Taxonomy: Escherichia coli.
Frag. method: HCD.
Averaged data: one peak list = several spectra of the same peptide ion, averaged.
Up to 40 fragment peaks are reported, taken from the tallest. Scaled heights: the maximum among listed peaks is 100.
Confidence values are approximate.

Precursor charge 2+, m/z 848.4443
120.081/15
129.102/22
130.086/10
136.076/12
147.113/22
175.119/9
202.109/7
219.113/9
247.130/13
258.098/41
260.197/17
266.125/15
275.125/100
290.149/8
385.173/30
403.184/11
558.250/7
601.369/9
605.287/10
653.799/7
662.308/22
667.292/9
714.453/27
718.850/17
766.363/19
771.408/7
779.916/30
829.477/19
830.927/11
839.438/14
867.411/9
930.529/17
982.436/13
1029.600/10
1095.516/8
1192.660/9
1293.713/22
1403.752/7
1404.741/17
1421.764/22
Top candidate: HHQTYVTN[+0.9840]LNNLIK, probability 99%
Modifications: deamidation on N8
Elemental formula: C75H118N22O23
Intensity explained: 84%
Source protein: Superoxide dismutase [Fe] (sodB, P0AGD3)
Order not fixed by the main ion series: none
What each peak is:
120.081/15 = unassigned
129.102/22 = y1-H2O
130.086/10 = y1-NH3
136.076/12 = imm. Y
147.113/22 = y1
175.119/9 = unassigned
202.109/7 = unassigned
219.113/9 = unassigned
247.130/13 = a2
258.098/41 = unassigned
260.197/17 = y2
266.125/15 = internal-HQ
275.125/100 = b2
290.149/8 = unassigned
385.173/30 = b3-H2O
403.184/11 = b3
558.250/7 = unassigned
601.369/9 = y5
605.287/10 = b10^2
653.799/7 = b11-NH3^2
662.308/22 = b11^2
667.292/9 = b5
714.453/27 = y6
718.850/17 = b12^2
766.363/19 = b6
771.408/7 = y13-NH3^2
779.916/30 = y13^2
829.477/19 = y7
830.927/11 = unassigned
839.438/14 = p-H2O^2
867.411/9 = b7
930.529/17 = y8
982.436/13 = b8
1029.600/10 = y9
1095.516/8 = b9
1192.660/9 = y10
1293.713/22 = y11
1403.752/7 = y12-H2O
1404.741/17 = y12-NH3
1421.764/22 = y12